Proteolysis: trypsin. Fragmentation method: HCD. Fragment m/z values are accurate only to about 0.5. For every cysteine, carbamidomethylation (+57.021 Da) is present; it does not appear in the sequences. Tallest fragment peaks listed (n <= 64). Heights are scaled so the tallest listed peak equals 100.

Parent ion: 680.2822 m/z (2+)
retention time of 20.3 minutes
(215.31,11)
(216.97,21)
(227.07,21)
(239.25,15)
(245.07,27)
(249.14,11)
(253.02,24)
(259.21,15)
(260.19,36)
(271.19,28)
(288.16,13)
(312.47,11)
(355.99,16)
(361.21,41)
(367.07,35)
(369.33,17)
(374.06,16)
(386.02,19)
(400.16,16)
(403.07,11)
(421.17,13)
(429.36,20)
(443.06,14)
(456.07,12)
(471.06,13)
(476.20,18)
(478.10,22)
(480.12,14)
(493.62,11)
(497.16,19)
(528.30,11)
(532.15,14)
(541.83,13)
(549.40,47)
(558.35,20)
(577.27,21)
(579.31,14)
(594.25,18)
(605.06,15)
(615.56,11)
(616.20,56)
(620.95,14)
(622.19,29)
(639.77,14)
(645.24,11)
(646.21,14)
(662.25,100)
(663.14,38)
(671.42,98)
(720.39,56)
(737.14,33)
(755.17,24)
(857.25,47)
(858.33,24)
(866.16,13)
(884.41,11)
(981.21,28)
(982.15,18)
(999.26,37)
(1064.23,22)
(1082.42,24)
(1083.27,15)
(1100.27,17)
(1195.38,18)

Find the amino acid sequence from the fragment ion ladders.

The neutral mass calculated from the precursor m/z 680.2822 and charge 2+ is 1358.550 Da.

Beginning at water plus a proton (19.018), read the y ions from the C-terminus:
y2 260.19: +241.17 = a gap consistent with K/Q + L/I
y3 361.21: +101.02 = T
y4 476.20: +114.99 = D
y6 720.39: +244.19 = a gap consistent with D + E, or F + P, or L/I + M, or M(+15.99) + P
y7 857.25: +136.86 = H
Subtracting the last y ion from MH+: 502.31 = an open gap

The b series goes from the N-terminus, and its starting value is a proton (1.007):
b2 245.07: +244.06 = a gap consistent with D + E, or F + P, or L/I + M, or M(+15.99) + P
b3 374.06: +128.99 = E
b 755.17: +381.11 = an open gap
b 999.26: +244.09 = a gap consistent with D + E, or F + P, or L/I + M, or M(+15.99) + P
b 1100.27: +101.01 = T
From the final b ion to the full peptide (MH+, water subtracted): 241.28 = a gap consistent with K/Q + L/I

b 374.06 plus y 857.25 differs from the neutral mass plus two protons by 129.25 = E
b 755.17 plus y 720.39 differs from the neutral mass plus two protons by 115.00 = D
b 755.17 plus y 476.20 differs from the neutral mass plus two protons by 129.19 = E

Together the steps give <gap 244.06>EEHDEDT<gap 241.17>, with each open stretch written as its mass.

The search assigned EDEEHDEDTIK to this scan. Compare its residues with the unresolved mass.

244.06 Da is ED, whose residues add up to 244.070.
241.17 Da is IK, whose residues add up to 241.179.
The whole peptide comes to 1358.547 Da, against 1358.550 measured.

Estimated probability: 0.99
Peak assignments: 216.97 a2+, 227.07 b2-H2O+, 245.07 b2+, 260.19 y2+, 355.99 b3-H2O+, 361.21 y3+, 374.06 b3+, 429.36 y7++, 476.20 y4+, 549.40 y9-H2O++, 558.35 y9++, 616.20 y10++, 622.19 b5-H2O+, 671.42 parent-H2O++, 720.39 y6+, 737.14 b6-H2O+, 755.17 b6+, 857.25 y7+, 858.33 y7+ 13C, 866.16 b7-H2O+, 981.21 b8-H2O+, 982.15 b8-H2O+ 13C, 999.26 b8+, 1082.42 b9-H2O+, 1083.27 b9-H2O+ 13C, 1100.27 b9+, 1195.38 b10-H2O+